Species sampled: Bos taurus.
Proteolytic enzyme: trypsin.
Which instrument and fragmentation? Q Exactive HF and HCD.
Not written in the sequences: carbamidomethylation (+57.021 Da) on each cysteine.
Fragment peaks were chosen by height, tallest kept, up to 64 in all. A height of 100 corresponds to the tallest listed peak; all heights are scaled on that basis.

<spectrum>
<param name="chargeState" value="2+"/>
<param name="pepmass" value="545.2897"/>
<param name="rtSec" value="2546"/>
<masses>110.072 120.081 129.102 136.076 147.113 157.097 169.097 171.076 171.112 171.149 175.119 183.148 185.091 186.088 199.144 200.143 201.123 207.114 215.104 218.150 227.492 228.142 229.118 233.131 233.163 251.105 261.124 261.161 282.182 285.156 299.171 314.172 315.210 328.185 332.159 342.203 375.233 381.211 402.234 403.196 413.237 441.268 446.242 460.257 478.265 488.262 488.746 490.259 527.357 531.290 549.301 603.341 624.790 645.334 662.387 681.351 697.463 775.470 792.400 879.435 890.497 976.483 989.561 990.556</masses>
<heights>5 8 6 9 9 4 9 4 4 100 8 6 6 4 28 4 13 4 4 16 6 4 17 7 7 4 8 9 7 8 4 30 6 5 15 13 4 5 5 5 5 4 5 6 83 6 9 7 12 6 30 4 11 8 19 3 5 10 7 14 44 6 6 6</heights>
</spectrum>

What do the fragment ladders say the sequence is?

From precursor m/z 545.2897 and charge 2+, the neutral mass comes to 1088.565 Da.

From a start of water plus a proton (19.018), the y ions read from the C-terminal end:
y1 147.113: +128.095 = K
y2 218.150: +71.037 = A
y4 402.234: +184.084 = tentatively P + S, order unknown
y6 645.334: +243.100 = tentatively D + Q, or E + N, or G + W, order unknown
y7 792.400: +147.066 = F
y8 879.435: +87.035 = S
y9 976.483: +97.048 = P
Between the last y ion and the whole peptide (MH+): 113.09 = L/I

Putting the steps together: LPSF[243.100][184.084]AK. This is not a full sequence. L is written for L/I.

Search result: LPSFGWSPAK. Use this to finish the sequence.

The gap of 243.100 is GW, calculated 243.101.
The gap of 184.084 is SP, calculated 184.085.
The whole peptide comes to 1088.565 Da, against 1088.565 measured.

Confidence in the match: 0.99
Explained peaks:
120.081 Imm-F
129.102 y1-H2O+
147.113 y1+
183.148 a2+
201.123 y2-NH3+
218.150 y2+
402.234 y4+
488.746 y9++
645.334 y6+
792.400 y7+
879.435 y8+
976.483 y9+
Likely also present: VVDLLAPYAK, charge 2, m/z 544.82; its peaks: b2+ 199.144, b3+ 314.172, y3+ 381.211, y4+ 478.265, y5+ 549.301, y6+ 662.387, y7+ 775.470, y8+ 890.497, y9+ 989.561